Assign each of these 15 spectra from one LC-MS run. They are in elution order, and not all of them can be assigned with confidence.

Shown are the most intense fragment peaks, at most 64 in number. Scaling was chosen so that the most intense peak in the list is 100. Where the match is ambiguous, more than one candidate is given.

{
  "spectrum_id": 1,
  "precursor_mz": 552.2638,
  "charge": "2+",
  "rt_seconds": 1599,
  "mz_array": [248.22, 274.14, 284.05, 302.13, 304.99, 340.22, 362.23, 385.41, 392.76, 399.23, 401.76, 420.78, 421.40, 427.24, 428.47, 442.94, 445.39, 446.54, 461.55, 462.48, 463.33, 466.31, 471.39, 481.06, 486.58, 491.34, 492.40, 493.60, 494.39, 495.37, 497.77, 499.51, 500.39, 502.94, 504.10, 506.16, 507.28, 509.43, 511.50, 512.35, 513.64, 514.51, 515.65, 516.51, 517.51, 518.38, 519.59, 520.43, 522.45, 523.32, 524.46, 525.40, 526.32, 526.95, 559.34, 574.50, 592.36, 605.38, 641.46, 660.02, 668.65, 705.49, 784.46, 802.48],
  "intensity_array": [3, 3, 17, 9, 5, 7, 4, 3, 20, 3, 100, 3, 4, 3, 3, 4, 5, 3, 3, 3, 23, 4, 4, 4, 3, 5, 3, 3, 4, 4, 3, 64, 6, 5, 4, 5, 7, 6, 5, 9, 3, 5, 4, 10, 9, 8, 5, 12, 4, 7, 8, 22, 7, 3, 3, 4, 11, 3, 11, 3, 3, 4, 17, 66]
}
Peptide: [Formyl]-SGEPLETNTK, low, 55% or S[Formyl]GEPLETNTK, very low, 30%
Too few site-determining ions to place the modification firmly.
Neutral mass: 1102.513 Da
Annotation (best match): y2 = 248.22, y3 = 362.23, y4 = 463.33, y5 = 592.36, y6 = 705.49, y7 = 802.48, y7^2+ = 401.76, b3 = 302.13, b4 = 399.23, b5 = 512.35, b6 = 641.46, y7-H2O = 784.46, y7-H2O^2+ = 392.76, b3-H2O = 284.05, a3 = 274.14

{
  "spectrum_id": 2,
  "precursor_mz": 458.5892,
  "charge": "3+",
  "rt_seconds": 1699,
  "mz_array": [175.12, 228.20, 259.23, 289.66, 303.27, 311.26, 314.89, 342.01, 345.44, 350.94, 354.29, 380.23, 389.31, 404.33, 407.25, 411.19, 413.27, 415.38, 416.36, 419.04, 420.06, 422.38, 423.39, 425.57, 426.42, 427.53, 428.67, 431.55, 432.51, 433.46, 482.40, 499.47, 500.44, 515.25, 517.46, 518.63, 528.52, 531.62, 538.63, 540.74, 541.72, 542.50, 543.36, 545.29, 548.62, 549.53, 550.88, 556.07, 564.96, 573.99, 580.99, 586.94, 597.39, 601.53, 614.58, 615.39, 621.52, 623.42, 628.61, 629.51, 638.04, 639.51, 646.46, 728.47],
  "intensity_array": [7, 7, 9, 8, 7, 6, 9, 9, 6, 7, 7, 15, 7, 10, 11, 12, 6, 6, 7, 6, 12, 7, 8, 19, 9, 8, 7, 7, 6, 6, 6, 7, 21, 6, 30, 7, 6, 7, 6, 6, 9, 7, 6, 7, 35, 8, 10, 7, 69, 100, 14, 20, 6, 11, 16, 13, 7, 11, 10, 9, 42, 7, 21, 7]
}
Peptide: VKET[Formyl]ELELKEK, high, 85%
Monoisotopic mass: 1372.7450 Da
Cleavages seen: 7 of 10
Neutral mass: 1372.746 Da
Annotation: y3 = 404.33, y4 = 517.46, y5 = 646.46, y6^2+ = 380.23, y9^2+ = 573.99, y10^2+ = 638.04, b2 = 228.20, b6 = 728.47, b10^2+ = 614.58, y9-H2O^2+ = 564.96, y2-NH3 or y4^2+ = 259.23, y4-NH3 or y8-H2O^2+ = 500.44, y4 isotope = 518.63

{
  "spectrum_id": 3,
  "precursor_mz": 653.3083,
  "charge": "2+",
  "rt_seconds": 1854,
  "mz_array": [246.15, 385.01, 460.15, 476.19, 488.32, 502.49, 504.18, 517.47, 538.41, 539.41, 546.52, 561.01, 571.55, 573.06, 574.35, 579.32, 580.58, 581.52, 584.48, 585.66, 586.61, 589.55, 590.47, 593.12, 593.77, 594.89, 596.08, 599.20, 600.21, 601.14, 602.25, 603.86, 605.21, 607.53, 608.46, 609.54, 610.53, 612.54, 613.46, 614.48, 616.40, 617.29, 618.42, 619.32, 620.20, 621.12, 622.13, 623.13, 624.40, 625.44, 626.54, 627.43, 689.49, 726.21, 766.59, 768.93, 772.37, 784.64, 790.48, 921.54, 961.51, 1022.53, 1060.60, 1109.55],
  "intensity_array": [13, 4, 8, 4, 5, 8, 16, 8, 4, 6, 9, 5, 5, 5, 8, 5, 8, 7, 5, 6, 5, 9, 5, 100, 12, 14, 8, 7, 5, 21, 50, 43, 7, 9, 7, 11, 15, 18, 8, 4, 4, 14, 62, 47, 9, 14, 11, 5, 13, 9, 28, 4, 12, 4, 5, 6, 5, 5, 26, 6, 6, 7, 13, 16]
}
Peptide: not identified
Neutral mass: 1304.602 Da

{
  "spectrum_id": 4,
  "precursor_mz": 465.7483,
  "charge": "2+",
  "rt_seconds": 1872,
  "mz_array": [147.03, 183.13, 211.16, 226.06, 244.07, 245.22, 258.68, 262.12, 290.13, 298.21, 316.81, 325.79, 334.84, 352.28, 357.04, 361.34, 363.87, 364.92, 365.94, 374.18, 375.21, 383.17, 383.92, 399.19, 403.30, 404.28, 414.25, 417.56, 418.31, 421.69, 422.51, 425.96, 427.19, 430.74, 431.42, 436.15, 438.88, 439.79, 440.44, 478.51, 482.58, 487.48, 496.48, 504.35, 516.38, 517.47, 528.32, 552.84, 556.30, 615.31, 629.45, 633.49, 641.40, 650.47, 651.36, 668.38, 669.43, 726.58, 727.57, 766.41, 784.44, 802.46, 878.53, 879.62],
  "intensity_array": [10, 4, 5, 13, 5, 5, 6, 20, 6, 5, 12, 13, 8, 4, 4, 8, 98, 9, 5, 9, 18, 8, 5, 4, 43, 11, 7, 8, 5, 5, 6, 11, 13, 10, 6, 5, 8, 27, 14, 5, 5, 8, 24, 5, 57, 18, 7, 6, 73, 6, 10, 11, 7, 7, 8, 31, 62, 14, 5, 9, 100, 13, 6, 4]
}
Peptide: [Formyl]-IREEIDK, high, 85%
Monoisotopic mass: 929.4818 Da
Cleavages seen: 5 of 6
Neutral mass: 929.482 Da
Annotation: y1 = 147.03, y2 = 262.12, y3 = 375.21, y4 = 504.35, b2 = 298.21, b3 = 427.19, b4 = 556.30, b5 = 669.43, b6 = 784.44, y5-H2O = 615.31, b5-H2O = 651.36, b6-H2O = 766.41, a3 = 399.19, a4 = 528.32, a5 = 641.40

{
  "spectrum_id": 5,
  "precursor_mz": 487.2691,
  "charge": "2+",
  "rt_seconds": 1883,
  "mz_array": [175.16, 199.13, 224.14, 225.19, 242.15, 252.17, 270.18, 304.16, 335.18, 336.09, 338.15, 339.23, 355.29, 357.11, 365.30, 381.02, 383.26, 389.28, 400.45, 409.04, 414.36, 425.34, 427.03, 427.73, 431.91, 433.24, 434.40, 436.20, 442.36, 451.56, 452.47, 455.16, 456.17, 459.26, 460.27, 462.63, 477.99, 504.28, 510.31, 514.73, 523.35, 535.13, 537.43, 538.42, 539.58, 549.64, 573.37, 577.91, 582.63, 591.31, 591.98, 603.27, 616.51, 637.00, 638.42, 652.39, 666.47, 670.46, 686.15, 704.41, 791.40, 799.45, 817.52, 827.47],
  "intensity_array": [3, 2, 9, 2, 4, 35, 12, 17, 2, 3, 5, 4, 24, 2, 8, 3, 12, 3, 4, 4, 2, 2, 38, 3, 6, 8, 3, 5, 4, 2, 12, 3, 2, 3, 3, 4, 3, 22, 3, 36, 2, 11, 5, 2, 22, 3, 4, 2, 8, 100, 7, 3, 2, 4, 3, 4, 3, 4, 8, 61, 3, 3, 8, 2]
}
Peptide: K[Formyl]LLSAEER, low, 45% or [Formyl]-KLLSAEER, low, 40%
Too few site-determining ions to place the modification firmly.
Neutral mass: 972.524 Da
Annotation (best match): y1 = 175.16, y2 = 304.16, y3 = 433.24, y4 = 504.28, y5 = 591.31, y6 = 704.41, y7 = 817.52, b2 = 270.18, b3 = 383.26, b6 = 670.46, y5-H2O = 573.37, b2-H2O = 252.17, b3-H2O = 365.30, b5-H2O = 523.35, b6-H2O = 652.39, a2 = 242.15, a3 = 355.29, a4 = 442.36, y3 isotope = 434.40

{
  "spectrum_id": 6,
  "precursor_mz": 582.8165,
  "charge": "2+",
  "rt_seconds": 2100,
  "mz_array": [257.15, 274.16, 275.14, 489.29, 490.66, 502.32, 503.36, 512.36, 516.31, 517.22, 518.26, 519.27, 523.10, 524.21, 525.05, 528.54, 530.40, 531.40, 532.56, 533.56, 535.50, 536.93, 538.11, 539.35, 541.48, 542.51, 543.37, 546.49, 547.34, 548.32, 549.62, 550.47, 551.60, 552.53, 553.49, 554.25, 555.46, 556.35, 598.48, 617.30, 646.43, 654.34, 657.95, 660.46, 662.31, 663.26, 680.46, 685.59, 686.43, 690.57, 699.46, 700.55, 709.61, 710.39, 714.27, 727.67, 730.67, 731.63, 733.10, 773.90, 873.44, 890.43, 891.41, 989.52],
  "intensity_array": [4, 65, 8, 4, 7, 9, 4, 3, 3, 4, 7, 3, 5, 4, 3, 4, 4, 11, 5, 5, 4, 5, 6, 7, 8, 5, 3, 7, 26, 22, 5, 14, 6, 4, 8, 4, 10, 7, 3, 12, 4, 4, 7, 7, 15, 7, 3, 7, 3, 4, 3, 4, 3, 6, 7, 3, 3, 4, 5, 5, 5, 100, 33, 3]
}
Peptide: TTAN[Deamidated]LDLFLR, low, 45% or MERLSIC[Carbamidomethyl]KK, very low, 5%
More than one sequence is compatible with the scan.
Neutral mass: 1163.618 Da
Annotation (best match): b3 = 274.16, b5 = 502.32, b6 = 617.30, y4-H2O = 530.40, y4-NH3 = 531.40, y5-NH3 = 646.43, y7-H2O = 873.44, b5 isotope = 503.36, y4-NH3 isotope = 532.56

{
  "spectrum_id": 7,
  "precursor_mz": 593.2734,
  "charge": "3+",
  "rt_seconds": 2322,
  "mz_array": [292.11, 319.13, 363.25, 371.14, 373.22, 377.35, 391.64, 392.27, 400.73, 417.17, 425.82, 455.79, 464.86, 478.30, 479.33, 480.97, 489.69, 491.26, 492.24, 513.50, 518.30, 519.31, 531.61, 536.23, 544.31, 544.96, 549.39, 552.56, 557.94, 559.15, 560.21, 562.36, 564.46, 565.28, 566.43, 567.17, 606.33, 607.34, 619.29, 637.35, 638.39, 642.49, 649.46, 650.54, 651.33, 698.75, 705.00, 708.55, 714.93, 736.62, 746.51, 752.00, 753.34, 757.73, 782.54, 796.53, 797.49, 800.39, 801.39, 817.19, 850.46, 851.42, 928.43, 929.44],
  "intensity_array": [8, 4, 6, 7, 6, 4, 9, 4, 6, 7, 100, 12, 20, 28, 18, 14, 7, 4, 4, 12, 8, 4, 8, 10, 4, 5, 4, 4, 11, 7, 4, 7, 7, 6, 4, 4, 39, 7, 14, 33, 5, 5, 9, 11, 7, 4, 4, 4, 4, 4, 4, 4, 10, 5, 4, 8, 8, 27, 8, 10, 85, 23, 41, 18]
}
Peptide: KDYETYQPFQN[Deamidated]STR, high, 95%
Monoisotopic mass: 1776.7955 Da
Cleavages seen: 9 of 13
Neutral mass: 1776.798 Da
Annotation: y3 = 363.25, y4 = 478.30, y5 = 606.33, y6 = 753.34, y7 = 850.46, y7^2+ = 425.82, b4 = 536.23, b5 = 637.35, b6 = 800.39, b7 = 928.43, b7^2+ = 464.86, b8^2+ = 513.50, b12^2+ = 752.00, y8-H2O^2+ = 480.97, b4-H2O = 518.30, b5-H2O = 619.29, b7-H2O^2+ = 455.79, y5 isotope = 607.34, b5 isotope = 638.39, b6 isotope = 801.39, y7 isotope = 851.42, b7 isotope = 929.44

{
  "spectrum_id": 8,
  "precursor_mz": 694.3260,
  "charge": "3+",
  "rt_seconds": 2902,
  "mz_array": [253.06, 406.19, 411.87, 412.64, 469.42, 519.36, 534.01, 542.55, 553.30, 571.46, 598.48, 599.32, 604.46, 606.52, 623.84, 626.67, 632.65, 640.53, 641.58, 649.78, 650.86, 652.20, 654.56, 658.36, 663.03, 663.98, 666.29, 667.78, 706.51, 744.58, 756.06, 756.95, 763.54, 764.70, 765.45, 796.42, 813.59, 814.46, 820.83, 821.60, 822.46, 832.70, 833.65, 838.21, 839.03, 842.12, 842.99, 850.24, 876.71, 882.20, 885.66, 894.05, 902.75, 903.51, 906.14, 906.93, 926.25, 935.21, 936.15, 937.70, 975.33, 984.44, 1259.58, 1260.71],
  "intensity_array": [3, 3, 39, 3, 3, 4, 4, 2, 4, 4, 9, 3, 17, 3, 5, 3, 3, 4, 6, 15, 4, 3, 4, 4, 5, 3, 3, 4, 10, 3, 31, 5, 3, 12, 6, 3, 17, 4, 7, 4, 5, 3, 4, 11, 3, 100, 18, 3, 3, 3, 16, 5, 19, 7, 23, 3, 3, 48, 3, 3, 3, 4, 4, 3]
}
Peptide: [Formyl]-IEKGDVSEEEDFRLAC[Carbamidomethyl]R, moderate, 80%
Neutral mass: 2079.956 Da
Annotation: y3 = 406.19, y4 = 519.36, y6 = 822.46, y6^2+ = 411.87, y8^2+ = 534.01, y9^2+ = 598.48, y10^2+ = 663.03, y11^2+ = 706.51, y12^2+ = 756.06, y13^2+ = 813.59, y14^2+ = 842.12, y15^2+ = 906.14, y15^3+ = 604.46, b5 = 571.46, b11 = 1259.58, b14^2+ = 838.21, y5-NH3 = 658.36, b5-H2O = 553.30, b11 isotope = 1260.71

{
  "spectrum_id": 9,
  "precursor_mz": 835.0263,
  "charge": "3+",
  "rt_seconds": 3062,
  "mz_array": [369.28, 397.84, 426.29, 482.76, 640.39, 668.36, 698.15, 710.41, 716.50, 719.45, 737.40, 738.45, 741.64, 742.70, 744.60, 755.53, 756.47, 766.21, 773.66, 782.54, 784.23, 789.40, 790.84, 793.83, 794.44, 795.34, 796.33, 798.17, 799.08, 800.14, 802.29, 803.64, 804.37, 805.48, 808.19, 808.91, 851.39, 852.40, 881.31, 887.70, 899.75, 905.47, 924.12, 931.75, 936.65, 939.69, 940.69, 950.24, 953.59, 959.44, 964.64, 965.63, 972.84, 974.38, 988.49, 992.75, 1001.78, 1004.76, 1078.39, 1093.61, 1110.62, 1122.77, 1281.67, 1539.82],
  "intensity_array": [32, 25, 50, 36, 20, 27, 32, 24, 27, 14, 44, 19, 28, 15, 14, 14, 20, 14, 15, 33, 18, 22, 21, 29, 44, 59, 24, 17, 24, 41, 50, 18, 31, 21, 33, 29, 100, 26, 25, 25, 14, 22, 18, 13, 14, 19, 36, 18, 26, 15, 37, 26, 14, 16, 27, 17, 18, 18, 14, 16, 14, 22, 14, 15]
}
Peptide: FHTGIWYSC[Carbamidomethyl]EEELGGPGEKC[Trioxidation]R, high, 85%
Monoisotopic mass: 2502.0580 Da
Cleavages seen: 10 of 20
Neutral mass: 2502.057 Da
Annotation: y5 = 640.39, y6 = 737.40, y6^2+ = 369.28, y7 = 794.44, y7^2+ = 397.84, y8 = 851.39, y8^2+ = 426.29, y9 = 964.64, y9^2+ = 482.76, y10 = 1093.61, y13^2+ = 756.47, y14^2+ = 800.14, y15^2+ = 881.31, b7 = 905.47, b10 = 1281.67, b12 = 1539.82, y6-H2O = 719.45, y16^2+ or b8-H2O = 974.38, y6 isotope = 738.45, y8 isotope = 852.40, y9 isotope = 965.63

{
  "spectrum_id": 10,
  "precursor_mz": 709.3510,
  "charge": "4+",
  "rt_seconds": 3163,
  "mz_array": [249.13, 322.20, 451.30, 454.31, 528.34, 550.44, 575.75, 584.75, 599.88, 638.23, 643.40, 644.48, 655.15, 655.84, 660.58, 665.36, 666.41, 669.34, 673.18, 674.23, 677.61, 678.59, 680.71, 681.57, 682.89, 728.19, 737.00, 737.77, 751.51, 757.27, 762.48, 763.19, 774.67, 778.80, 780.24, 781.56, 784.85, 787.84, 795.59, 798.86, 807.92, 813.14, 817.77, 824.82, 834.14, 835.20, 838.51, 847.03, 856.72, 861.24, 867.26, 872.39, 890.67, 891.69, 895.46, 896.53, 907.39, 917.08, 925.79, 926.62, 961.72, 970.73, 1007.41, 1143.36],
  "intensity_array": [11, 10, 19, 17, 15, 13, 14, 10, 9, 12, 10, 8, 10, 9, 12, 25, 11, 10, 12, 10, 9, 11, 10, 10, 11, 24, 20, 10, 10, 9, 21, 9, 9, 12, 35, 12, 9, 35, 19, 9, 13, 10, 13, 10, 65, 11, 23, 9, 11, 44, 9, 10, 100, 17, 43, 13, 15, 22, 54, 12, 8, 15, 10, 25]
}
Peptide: VARPQILEPRPQSPD[Dehydrated]LC[Carbamidomethyl]DDDVEFR, very low, 35%
Neutral mass: 2833.375 Da
Annotation: y2 = 322.20, y3 = 451.30, y4 = 550.44, y6 = 780.24, y7 = 895.46, y8^2+ = 528.34, b8^2+ = 454.31, b13^2+ = 737.00, b15^2+ = 834.14, b16^2+ = 890.67, b17^2+ = 970.73, b20^2+ = 1143.36, b17-H2O^2+ = 961.72, y5 or b6 = 665.36, y7 isotope = 896.53

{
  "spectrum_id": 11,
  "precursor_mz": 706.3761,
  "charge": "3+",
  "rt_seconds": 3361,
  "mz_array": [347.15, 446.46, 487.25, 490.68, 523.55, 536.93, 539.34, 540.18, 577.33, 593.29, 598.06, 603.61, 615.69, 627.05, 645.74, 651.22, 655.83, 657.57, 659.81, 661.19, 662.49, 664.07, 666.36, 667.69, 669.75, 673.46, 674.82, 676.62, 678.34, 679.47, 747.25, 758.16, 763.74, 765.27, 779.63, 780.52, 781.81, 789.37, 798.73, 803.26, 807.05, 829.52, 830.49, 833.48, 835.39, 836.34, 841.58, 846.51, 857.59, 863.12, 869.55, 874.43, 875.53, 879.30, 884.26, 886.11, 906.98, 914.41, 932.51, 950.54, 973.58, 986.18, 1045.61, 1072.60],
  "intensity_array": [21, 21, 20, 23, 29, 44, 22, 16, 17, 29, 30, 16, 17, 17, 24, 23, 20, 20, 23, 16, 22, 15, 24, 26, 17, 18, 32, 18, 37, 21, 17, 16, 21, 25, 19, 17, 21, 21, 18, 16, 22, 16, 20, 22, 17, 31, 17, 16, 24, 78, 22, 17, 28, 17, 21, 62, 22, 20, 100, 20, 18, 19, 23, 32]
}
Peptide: ELKESAPFAVIGS[Formyl]NTVVEAK, low, 50% or ELKESAPFAVIGSNT[Formyl]VVEAK, very low, 35%
Too few site-determining ions to place the modification firmly.
Neutral mass: 2116.106 Da
Annotation (best match): y3 = 347.15, y4 = 446.46, y8 = 875.53, y9 = 932.51, y10 = 1045.61, y10^2+ = 523.55, b9 = 973.58, b9^2+ = 487.25, b10 = 1072.60, b10^2+ = 536.93, b11^2+ = 593.29, b16^2+ = 836.34, b17^2+ = 886.11, b18^2+ = 950.54

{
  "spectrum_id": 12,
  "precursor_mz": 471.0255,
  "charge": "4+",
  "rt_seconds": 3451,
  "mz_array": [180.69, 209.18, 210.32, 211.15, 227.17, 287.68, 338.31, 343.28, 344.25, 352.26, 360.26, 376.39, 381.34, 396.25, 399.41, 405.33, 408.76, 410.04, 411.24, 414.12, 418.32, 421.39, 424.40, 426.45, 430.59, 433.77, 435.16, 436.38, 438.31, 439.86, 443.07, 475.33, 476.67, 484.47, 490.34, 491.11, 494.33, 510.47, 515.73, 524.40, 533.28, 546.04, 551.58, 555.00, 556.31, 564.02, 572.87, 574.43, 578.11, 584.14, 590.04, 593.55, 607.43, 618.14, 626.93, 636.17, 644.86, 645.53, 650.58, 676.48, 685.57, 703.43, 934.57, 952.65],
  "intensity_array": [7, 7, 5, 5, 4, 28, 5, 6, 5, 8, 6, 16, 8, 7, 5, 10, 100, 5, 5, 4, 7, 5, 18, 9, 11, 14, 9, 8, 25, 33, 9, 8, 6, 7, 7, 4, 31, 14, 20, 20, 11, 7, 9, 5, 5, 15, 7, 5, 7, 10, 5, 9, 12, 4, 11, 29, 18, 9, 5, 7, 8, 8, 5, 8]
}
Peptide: LPLAVVGSNTIIEVN[Deamidated]GKR, very high, 98%
Monoisotopic mass: 1880.0731 Da
Cleavages seen: 12 of 17
Neutral mass: 1880.073 Da
Annotation: y3 = 360.26, y4 = 475.33, y5 = 574.43, y5^2+ = 287.68, y6 = 703.43, y7^2+ = 408.76, y9^2+ = 515.73, y10^2+ = 572.87, y12^2+ = 644.86, y12^3+ = 430.59, b2 = 211.15, b5 = 494.33, b6 = 593.55, b7 = 650.58, b9^2+ = 426.45, b10 = 952.65, b11^2+ = 533.28, y5-H2O = 556.31, y10-H2O^2+ = 564.02, y11-H2O^2+ = 607.43, b10-H2O = 934.57, b11-H2O^2+ = 524.40

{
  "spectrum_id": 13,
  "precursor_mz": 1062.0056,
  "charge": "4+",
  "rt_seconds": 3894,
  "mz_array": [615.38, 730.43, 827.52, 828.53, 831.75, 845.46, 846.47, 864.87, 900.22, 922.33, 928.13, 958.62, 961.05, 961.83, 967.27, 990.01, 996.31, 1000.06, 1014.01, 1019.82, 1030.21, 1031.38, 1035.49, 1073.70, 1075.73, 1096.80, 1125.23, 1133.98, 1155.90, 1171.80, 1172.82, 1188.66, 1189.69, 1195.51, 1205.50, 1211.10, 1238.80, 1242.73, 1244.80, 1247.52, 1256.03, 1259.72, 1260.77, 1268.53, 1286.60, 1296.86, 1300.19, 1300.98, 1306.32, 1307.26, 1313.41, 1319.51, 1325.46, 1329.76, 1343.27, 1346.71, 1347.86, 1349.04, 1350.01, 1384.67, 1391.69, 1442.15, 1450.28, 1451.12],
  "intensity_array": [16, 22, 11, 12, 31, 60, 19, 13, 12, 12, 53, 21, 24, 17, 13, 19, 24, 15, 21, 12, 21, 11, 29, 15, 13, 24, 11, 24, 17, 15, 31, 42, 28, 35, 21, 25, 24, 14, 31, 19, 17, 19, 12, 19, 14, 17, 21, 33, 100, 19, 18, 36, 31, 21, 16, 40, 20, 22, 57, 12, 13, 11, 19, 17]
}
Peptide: FAAPYEGFIC[Carbamidomethyl]ESDHPKPLSNQPIVTVSADDLDDTANGPR picked at isotope +1, moderate, 80% or FAAPYEGFIC[Carbamidomethyl]ESDHPKPLSN[Deamidated]QPIVTVSADDLDDTANGPR, very low, 5%
Deamidation and a 13C precursor both add about 1 Da.
Neutral mass: 4243.993 Da (M+1 peak)
Annotation (best match): y6 = 615.38, y7 = 730.43, y8 = 845.46, y9 = 958.62, y10 = 1073.70, y11 = 1188.66, y12 = 1259.72, y13 = 1346.71, b21^2+ = 1195.51, b23^2+ = 1300.19, b24^2+ = 1350.01, b36^3+ = 1306.32, y8 isotope = 846.47, y11 isotope = 1189.69, y12 isotope = 1260.77, y13 isotope = 1347.86

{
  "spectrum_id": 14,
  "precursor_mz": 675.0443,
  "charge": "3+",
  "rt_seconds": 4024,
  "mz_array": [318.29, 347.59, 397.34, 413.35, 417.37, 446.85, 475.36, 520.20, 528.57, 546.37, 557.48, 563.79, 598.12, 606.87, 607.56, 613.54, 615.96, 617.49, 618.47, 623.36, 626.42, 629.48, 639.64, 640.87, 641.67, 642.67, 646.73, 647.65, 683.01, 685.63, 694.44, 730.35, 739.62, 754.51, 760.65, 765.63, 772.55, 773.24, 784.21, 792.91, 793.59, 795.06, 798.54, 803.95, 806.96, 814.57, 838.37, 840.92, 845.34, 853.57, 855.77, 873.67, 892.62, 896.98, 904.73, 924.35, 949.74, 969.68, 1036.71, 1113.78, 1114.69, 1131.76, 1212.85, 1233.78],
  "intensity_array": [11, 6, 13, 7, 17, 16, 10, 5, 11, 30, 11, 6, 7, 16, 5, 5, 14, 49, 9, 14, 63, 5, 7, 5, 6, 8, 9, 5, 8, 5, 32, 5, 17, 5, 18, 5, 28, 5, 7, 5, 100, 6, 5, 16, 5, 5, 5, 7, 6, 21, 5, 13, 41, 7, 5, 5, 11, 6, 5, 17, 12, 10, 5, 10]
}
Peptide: [Formyl]-DRLPLAVVGSNTIIEVNGK, moderate, 75%
Neutral mass: 2022.111 Da
Annotation: y3 = 318.29, y4 = 417.37, y5 = 546.37, y7 = 772.55, y8 = 873.67, y11 = 1131.76, y12^2+ = 615.96, b3 = 413.35, b5 = 623.36, b6 = 694.44, b7 = 793.59, b7^2+ = 397.34, b8 = 892.62, b8^2+ = 446.85, b9 = 949.74, b9^2+ = 475.36, b10 = 1036.71, b12^2+ = 626.42, b13^2+ = 683.01, b14^2+ = 739.62, b15^2+ = 803.95, y7-H2O = 754.51, y9-H2O = 969.68, y11-H2O^2+ = 557.48, b12-H2O = 1233.78, b12-H2O^2+ = 617.49, b15-H2O^2+ = 795.06, b16^2+ or y17-H2O^2+ = 853.57

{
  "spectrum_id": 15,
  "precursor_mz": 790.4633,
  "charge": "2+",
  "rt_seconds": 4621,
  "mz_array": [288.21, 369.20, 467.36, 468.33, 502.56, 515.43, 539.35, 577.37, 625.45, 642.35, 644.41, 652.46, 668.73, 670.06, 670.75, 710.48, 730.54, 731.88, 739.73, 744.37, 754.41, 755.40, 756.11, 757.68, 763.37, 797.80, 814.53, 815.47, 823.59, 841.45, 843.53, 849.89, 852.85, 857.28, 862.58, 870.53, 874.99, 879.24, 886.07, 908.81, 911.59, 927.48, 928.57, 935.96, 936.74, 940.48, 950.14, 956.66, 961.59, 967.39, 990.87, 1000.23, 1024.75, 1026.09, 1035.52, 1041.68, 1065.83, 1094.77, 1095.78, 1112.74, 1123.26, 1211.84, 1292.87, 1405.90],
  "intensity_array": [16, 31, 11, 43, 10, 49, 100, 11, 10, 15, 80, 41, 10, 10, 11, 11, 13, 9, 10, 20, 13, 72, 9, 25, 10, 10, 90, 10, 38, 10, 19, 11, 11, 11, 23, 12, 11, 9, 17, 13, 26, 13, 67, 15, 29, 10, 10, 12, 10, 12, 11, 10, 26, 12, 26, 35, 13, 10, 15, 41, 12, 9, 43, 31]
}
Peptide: [Formyl]-IVQVALNGLENILR, high, 90%
Monoisotopic mass: 1578.9093 Da
Cleavages seen: 11 of 13
Neutral mass: 1578.912 Da
Annotation: y2 = 288.21, y4 = 515.43, y5 = 644.41, y7 = 814.53, y8 = 928.57, y9 = 1041.68, y10 = 1112.74, y11 = 1211.84, y12^2+ = 670.75, b3 = 369.20, b4 = 468.33, b5 = 539.35, b6 = 652.46, b8 = 823.59, b9 = 936.74, b12 = 1292.87, b13 = 1405.90, y8-NH3 = 911.59, y7 isotope = 815.47

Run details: This sample is of Rattus norvegicus origin. The study characterises AMPA receptor complexes containing the auxiliary subunit GSG1L in rat brain. GSG1L-containing complexes were affinity purified from solubilized brain membranes of wild-type rats with three anti-GSG1L antibodies, with GSG1L knockout brain as negative control, and co-purified proteins were quantified by LC-MS/MS. Sample details: material: brain membranes; extract: affinity purified protein complexes, in-gel tryptic digest. The sample was digested using trypsin. Acquired on LTQ Orbitrap Elite. Fragments were measured at unit resolution, so match them within 0.5 m/z.